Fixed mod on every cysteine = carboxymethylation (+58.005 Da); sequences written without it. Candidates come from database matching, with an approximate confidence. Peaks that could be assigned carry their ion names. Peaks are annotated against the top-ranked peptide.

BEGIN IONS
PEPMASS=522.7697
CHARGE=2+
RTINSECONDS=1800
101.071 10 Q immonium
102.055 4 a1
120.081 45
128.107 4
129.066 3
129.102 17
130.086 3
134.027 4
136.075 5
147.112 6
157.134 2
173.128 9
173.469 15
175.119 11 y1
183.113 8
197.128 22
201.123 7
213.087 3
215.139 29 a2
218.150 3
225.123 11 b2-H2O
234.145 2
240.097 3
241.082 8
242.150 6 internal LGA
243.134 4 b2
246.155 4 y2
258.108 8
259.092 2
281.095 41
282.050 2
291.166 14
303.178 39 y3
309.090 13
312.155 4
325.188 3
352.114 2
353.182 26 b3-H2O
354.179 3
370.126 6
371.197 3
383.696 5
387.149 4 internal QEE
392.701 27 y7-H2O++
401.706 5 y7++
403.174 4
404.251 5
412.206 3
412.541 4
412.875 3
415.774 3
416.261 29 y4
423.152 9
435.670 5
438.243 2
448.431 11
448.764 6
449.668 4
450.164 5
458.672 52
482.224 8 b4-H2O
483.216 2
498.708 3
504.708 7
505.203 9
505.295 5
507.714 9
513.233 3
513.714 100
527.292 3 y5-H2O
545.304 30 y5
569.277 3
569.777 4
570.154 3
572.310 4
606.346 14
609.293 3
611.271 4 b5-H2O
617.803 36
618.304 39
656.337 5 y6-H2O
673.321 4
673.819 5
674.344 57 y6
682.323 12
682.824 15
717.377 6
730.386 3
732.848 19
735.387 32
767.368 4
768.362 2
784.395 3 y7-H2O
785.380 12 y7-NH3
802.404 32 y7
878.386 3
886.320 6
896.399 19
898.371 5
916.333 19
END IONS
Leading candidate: ELQEELGAR
Chance of being right: 99%
Also possible: n/a
Molecular formula: C43H73N13O17
Precursor mass error: +0.1 ppm
Bond coverage: 7 of 8
Measured neutral mass: 1043.525 Da
Stretches of unproven order: E1-L2
Apparently also in the isolation window: FCETTIGSK [z=2] - y1 147.112, y2 234.145, y3 291.166, b2 309.090, y4 404.251, y5 505.295, y6 606.346, y7 735.387, y8 896.399

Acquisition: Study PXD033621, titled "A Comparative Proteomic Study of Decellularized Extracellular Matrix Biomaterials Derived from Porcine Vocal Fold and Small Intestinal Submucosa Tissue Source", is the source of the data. The sample was prepared from Sus scrofa. Experimental condition: material: vocal fold; treatment: decellularized. Digestion of the proteins employed trypsin. The instrument was Orbitrap Fusion.